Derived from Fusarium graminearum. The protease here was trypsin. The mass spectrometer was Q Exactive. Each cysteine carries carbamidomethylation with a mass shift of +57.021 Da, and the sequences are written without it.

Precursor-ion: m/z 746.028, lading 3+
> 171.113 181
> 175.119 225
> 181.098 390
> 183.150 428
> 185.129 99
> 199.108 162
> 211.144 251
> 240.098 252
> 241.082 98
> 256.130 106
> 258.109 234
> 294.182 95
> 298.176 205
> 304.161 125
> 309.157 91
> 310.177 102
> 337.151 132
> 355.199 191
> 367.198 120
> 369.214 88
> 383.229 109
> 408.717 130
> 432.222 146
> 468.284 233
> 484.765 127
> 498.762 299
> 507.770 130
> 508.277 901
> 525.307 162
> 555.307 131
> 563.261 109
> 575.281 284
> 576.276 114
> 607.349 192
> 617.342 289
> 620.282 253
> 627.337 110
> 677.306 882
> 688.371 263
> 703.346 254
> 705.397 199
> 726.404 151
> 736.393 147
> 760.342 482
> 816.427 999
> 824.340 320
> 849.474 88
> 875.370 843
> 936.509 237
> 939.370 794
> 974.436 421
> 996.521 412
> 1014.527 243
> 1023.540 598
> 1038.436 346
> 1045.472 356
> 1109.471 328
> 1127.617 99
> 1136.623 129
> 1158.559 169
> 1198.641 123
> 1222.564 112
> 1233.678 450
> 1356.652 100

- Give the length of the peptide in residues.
  21 residues in total.

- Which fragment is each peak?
  175.119: y1+, 304.161: y2+, 432.222: y3+, 563.261: y4+, 620.282: y5+, 677.306: y6+, 824.340: y7+, 939.370: y8+, 1038.436: y9+, 1109.471: y10+, 1222.564: y11+, 211.144: b2+, 298.176: b3+, 369.214: b4+, 468.284: b5+, 525.307: b6+, 688.371: b7+, 816.427: b8+, 1014.527: b10+, 1127.617: b11+, 1198.641: b12+, 760.342: y7-CH4SO+, 875.370: y8-CH4SO+, 974.436: y9-CH4SO+, 1045.472: y10-CH4SO+, 1158.559: y11-CH4SO+, 1356.652: y13-CH4SO+, 996.521: b10-H2O+, 183.150: a2+, 171.113: internal-AV, 181.098: internal-PT-H2O, 185.129: internal-LA, 199.108: internal-PT, 240.098: internal-QE-H2O, 256.130: internal-PSA, 258.109: internal-QE, 355.199: internal-PSAV, 383.229: internal-PTLA, 575.281: internal-PSAVGY

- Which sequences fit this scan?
  IPSAVGYQPTLAVDM(ox)GGMQER
Match probability: 98%
Other candidates: none

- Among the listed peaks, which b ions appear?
  b2, b3, b4, b5, b6, b7, b8, b10, b11 and b12.